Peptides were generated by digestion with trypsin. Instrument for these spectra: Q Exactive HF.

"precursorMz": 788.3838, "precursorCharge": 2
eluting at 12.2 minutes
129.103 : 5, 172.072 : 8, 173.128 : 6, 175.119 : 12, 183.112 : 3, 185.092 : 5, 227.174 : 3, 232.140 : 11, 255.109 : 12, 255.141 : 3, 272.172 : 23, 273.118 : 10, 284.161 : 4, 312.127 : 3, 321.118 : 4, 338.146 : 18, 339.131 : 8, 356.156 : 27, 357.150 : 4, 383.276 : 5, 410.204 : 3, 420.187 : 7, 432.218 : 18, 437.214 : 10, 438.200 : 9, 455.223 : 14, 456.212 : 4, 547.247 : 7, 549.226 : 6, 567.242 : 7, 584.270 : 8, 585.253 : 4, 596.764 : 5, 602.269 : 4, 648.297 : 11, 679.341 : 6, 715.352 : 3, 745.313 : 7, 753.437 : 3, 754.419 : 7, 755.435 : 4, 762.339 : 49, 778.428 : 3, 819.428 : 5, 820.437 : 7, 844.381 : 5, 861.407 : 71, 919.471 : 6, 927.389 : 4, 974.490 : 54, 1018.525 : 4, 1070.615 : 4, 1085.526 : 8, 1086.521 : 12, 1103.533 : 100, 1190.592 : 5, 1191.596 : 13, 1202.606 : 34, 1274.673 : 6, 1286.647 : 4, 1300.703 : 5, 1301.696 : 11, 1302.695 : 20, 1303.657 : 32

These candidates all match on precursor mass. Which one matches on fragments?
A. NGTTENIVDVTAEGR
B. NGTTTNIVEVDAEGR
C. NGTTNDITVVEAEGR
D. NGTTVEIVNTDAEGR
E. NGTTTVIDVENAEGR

D fits best. b and y ion matches: 7 for A, 8 for B, 7 for C, 15 for D and 7 for E.

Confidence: 99%
Peak identities: 175.12 y(1), 232.14 y(2), 432.22 y(4), 547.25 y(5), 648.30 y(6), 762.34 y(7), 861.41 y(8), 974.49 y(9), 1103.53 y(10), 1202.61 y(11), 1303.66 y(12), 172.07 b(2), 273.12 b(3), 602.27 b(6), 715.35 b(7), 745.31 y(7)-NH3, 844.38 y(8)-NH3, 1085.53 y(10)-H2O, 255.11 b(3)-H2O, 356.16 b(4)-H2O, 455.22 b(5)-H2O, 456.21 b(5)-NH3, 584.27 b(6)-H2O, 585.25 b(6)-NH3